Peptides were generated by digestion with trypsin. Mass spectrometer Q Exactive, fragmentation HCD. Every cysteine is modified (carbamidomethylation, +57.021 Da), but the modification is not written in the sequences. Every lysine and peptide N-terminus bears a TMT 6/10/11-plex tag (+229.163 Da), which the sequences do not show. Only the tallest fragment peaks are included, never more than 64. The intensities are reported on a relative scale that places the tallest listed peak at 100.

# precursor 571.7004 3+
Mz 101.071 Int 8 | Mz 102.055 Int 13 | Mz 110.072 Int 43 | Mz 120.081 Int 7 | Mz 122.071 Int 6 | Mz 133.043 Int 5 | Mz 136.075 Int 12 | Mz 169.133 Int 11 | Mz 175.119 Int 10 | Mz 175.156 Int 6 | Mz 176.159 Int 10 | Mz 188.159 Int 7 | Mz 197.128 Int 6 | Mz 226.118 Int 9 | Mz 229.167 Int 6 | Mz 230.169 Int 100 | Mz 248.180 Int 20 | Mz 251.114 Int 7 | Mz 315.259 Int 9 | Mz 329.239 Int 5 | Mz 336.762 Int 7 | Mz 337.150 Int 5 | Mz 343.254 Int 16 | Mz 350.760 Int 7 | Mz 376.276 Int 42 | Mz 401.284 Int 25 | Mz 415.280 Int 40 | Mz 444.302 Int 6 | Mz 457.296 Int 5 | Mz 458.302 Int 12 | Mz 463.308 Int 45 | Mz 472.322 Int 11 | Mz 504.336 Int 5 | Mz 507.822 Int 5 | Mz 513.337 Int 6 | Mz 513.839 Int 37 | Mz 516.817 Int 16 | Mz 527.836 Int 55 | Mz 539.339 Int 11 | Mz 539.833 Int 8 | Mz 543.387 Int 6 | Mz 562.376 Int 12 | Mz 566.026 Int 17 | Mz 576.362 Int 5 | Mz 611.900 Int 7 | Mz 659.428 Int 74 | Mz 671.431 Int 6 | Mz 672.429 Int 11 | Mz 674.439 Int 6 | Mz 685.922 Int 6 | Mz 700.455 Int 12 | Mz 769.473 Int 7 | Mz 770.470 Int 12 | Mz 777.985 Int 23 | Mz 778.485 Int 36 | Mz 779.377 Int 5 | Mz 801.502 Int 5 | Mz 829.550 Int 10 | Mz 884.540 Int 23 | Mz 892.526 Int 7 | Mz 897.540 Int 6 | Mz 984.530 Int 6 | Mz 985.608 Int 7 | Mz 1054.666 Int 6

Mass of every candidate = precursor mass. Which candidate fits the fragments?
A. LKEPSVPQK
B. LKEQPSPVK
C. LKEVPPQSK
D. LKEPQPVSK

D, that is, LKEPQPVSK. A count of matched b and y ions gives 9 for A, 10 for B, 9 for C and 13 for D.

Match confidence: 99%
Peak labels: 101.071 imm. Q | 102.055 imm. E | 230.169 intact tag | 315.259 a1 | 343.254 b1 | 350.760 b2^2 | 376.276 y1 | 415.280 b3^2 | 463.308 y2 | 527.836 b5^2 | 562.376 y3 | 566.026 p-17^3 | 576.362 b6^2 | 659.428 y4 | 685.922 y8^2 | 769.473 y5-18 | 829.550 b3 | 884.540 y6 | 1054.666 b5